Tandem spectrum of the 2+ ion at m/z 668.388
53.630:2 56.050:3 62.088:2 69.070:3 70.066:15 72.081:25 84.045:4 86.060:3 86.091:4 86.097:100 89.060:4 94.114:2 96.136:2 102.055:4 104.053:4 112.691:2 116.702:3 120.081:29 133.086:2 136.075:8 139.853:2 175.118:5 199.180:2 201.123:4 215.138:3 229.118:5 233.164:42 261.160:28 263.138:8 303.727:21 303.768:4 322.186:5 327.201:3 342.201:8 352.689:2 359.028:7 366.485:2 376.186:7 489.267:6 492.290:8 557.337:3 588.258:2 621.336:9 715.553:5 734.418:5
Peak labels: 175.118 [y1 +R]; 322.186 [y2 +F]; 492.290 [y4 +GI]; 621.336 [y5 +E]; 734.418 [y6 +I]; 261.160 [b2 +IF]; 489.267 [b4 +LD]; 233.164 [a2]; 201.123 [int LD-CO]; 229.118 [int LD]; 342.201 [int LDL]; 376.186 [int FLD]; 84.045 [Imm-E-H2O]; 86.097 [Imm-L/I]; 102.055 [Imm-E]; 120.081 [Imm-F]
Best candidate: IFLDLIEGIFR
ID confidence: very high
PTMs: none; Formula: C65H102N14O16; Intensity explained: 64%; Stretches of unproven order: I1-F2, L3-D4, G8-I9

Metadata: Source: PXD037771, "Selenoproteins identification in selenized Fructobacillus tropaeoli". The biological material was derived from Fructobacillus tropaeoli. The sample: strain: CRL 2034; material: cell-free extract; medium: MRSf; time: 24 h growth; extract: size-exclusion chromatography selenium peak fraction, trypsin digest. Enzyme: trypsin. The instrument was Q Exactive HF, and the fragmentation method was HCD.